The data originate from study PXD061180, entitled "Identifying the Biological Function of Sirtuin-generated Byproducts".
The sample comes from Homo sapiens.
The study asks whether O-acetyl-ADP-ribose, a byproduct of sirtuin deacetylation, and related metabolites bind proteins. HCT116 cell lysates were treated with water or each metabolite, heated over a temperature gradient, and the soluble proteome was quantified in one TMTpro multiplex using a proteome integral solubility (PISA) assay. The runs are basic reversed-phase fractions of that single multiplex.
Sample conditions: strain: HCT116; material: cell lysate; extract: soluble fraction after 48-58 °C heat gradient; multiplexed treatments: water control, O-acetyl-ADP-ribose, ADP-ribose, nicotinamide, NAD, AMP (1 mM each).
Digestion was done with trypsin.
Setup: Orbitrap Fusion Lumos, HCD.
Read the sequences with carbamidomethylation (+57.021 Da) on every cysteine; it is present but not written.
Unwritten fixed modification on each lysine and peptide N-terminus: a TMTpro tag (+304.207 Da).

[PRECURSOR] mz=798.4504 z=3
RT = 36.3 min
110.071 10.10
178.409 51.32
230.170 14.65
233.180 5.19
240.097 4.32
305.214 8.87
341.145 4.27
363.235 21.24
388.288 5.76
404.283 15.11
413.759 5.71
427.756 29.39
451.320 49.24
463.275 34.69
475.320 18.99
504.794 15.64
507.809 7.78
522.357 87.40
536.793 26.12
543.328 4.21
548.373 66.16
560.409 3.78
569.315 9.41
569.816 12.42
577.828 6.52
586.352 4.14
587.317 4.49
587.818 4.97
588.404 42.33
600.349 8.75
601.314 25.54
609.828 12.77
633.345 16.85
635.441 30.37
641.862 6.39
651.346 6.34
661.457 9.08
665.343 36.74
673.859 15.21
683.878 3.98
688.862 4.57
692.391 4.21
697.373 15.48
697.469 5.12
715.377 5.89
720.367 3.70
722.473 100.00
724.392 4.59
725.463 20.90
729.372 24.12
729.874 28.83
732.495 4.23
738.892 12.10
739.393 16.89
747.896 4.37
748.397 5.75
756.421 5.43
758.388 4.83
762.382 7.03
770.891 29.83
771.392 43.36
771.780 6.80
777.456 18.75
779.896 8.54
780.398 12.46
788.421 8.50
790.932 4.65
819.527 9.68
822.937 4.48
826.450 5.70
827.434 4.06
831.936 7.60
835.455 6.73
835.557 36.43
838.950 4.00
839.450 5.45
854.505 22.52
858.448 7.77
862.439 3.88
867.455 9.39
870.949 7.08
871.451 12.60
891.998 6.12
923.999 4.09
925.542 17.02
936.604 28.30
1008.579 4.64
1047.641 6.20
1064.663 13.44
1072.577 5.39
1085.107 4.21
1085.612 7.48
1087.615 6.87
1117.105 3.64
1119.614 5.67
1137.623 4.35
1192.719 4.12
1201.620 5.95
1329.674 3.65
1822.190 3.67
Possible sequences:
#1 VAIHEAM(ox)EQQTISIAK (99%)
Modifications: oxidation on M7
Molecular formula: C92[13C]14H179N23[15N]4O32S
Calculated mass: 2392.3281 Da
Error: +0.5 ppm
Explained intensity: 62%
Cleavages seen: 15 of 15
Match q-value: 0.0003
Protein: DNA replication licensing factor MCM5 (MCM5, P33992)
Precursor neutral mass: 2392.329 Da
Order not fixed by the main ion series: none
Fragment assignments: 722.473 (y4) | 522.357 (y2) | 451.320 (y1) | 771.392 (b11-H2O++ 13C) | 588.404 (b3) | 665.343 (b9++) | 835.557 (y5) | 463.275 (b6++) | 635.441 (y3) | 770.891 (b11-H2O++) | 427.756 (b5++) | 729.874 (b10++ 13C) | 936.604 (y6) | 536.793 (b7++) | 601.314 (b8++) | 729.372 (b10++) | 854.505 (b5) | 363.235 (b4++) | 725.463 (b4) | 475.320 (b2) | 925.542 (b6) | 404.283 (b1) | 1064.663 (y7) | 871.451 (b13-H2O++ 13C) | 780.398 (b11++ 13C) | 110.071 (Imm-H) | 305.214 (intact tag) | 779.896 (b11++) | 870.949 (b13-H2O++) | 1047.641 (y7-NH3) | 1201.620 (b8) | 1072.577 (b7) | 697.469 (a4) | 1008.579 (b7-CH4SO) | 1137.623 (b8-CH4SO) | 1192.719 (y8) | 827.434 (b12-H2O++) | 560.409 (a3) | 720.367 (b10-H2O++) | 1329.674 (b9)